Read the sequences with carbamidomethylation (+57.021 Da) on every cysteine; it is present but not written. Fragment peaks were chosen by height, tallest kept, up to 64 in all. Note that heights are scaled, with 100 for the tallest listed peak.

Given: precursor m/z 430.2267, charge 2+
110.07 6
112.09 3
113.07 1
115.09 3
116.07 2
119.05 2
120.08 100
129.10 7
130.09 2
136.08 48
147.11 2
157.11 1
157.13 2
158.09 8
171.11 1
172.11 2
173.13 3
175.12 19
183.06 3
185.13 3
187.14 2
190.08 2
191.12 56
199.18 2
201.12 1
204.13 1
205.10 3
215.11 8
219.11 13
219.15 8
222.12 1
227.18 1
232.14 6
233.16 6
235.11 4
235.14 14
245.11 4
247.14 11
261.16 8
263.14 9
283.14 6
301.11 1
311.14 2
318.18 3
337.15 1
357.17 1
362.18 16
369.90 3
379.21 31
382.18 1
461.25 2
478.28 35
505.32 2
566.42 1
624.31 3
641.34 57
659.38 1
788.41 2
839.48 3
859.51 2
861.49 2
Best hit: AFYVFGR (prob. 0.99)
PTMs: none | Molecular formula: C43H58N10O9 | Monoisotopic mass: 858.4388 Da | Matched intensity: 83% | Cleavages seen: 6 of 6 | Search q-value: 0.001
Peak labels: 112.09 imm R-NH3 | 120.08 imm F | 136.08 imm Y | 157.11 y(1)-H2O | 158.09 y(1)-NH3 | 175.12 y(1) | 191.12 a(2) | 205.10 int(FG) | 215.11 y(2)-NH3 | 219.11 b(2) | 219.15 int(VF-CO) | 232.14 y(2) | 235.14 int(YV-CO) | 247.14 int(VF) | 263.14 int(YV) | 283.14 int(FY-CO) | 311.14 int(FY) | 362.18 y(3)-NH3 | 379.21 y(3) | 382.18 b(3) | 461.25 y(4)-NH3 | 478.28 y(4) | 624.31 y(5)-NH3 | 641.34 y(5) | 788.41 y(6)

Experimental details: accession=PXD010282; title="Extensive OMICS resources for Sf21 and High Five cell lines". Species in the dataset: Spodoptera frugiperda and Trichoplusia ni. Digest: trypsin. Fragment m/z values are singly charged equivalents where a charge could be assigned, and as recorded otherwise.